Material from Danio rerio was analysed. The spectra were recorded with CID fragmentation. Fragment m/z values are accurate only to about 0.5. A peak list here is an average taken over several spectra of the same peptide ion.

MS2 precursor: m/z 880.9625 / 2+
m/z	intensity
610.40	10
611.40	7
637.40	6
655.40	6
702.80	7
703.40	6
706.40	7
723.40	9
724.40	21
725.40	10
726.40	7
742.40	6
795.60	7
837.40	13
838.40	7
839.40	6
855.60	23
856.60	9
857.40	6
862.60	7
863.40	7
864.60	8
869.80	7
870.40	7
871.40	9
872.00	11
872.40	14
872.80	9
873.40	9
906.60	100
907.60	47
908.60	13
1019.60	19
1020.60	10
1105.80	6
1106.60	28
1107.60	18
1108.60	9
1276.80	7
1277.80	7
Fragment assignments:
y5: 610.40
y8 +PAQ: 906.60
y9 +L: 1019.60
y10 +S: 1106.60
y12 +GL: 1276.80
b7: 655.40
b8 +S: 742.40
b9 +L: 855.60
b7-H2O: 637.40
b8-H2O: 724.40
p-H2O++: 872.00
b9 13C: 856.60
y8 13C: 907.60
y9 13C: 1020.60
y10 13C: 1107.60
y12 13C: 1277.80
Call: VAADQGLSLPAQFSTQK (confidence 0.90)
Modified residues: none
Elemental formula: C77H125N21O26
Monoisotopic mass: 1759.9105 Da
Intensity explained: 63%
Order not fixed by the main ion series: V1-Q5, G6-L7, P10-Q12, F13-K17